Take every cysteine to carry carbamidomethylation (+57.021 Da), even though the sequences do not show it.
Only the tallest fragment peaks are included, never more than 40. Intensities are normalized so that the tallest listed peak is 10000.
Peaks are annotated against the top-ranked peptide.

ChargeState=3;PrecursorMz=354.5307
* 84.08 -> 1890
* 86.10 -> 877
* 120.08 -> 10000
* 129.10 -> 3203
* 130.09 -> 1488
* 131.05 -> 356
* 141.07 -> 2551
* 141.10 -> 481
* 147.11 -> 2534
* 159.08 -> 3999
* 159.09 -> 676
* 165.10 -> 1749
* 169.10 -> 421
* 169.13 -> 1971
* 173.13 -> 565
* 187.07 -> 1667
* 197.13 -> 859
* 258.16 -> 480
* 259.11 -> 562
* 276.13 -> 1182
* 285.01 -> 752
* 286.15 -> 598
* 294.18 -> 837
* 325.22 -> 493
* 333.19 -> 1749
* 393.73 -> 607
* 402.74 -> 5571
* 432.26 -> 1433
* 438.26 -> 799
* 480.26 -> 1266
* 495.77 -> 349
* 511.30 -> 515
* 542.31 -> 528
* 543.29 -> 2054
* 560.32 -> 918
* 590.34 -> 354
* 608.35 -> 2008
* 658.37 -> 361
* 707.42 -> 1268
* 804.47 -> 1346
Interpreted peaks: y1 147.11, y2 294.18, y3 480.26, y4 608.35, y5 707.42, y6 804.47, y6^2 402.74, y7^2 438.26, y8^2 495.77, b2 187.07, y1-18 129.10, y1-17 130.09, a2 159.08, int AP-28 141.10, int AP 169.10, int PV-28 169.13, int PV 197.13, int PVK 325.22, int PVKW 511.30, int PVKWF 658.37, Imm-K-17 84.08, Imm-F 120.08, Imm-W 159.09
Best match: ADAPVKWFK (prob. 99%)
Formula: C52H76N12O12
Calculated monoisotopic mass: 1060.5706 Da
Error: -0.3 ppm
From protein: Titin (Ttn, A2ASS6)
Organism: Mus musculus
Measured neutral mass: 1060.570 Da
Order not fixed by the main ion series: none

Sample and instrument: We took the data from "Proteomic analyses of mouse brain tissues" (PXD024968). Species of origin: Mus musculus. Proteolytic enzyme: trypsin. The measurements used Q Exactive HF as the mass spectrometer and HCD for fragmentation.